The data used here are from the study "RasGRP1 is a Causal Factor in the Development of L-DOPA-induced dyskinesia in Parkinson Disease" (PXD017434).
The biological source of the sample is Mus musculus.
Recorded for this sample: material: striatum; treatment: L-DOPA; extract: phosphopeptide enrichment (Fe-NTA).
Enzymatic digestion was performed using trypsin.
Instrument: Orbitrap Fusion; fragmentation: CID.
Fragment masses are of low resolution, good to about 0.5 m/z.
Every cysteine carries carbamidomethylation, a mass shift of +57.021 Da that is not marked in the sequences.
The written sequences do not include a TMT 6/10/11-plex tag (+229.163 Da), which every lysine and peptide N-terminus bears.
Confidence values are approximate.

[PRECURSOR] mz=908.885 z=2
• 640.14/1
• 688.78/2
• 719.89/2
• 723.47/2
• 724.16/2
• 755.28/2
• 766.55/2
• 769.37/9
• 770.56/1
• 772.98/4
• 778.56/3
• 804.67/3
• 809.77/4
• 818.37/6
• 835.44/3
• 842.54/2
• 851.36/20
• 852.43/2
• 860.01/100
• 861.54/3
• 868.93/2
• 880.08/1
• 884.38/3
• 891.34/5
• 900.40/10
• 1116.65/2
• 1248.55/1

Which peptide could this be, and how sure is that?
1. NHRES[Phospho]NSNQCVY, 90%
2. NHRESNS[Phospho]NQCVY, 10%

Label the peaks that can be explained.
y7 884.38, b4 766.55, b5-H3PO4 835.44, b7-H2O 1116.65, precursor-H3PO4(2+) 860.01

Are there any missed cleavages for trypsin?
Yes, 1: after R3.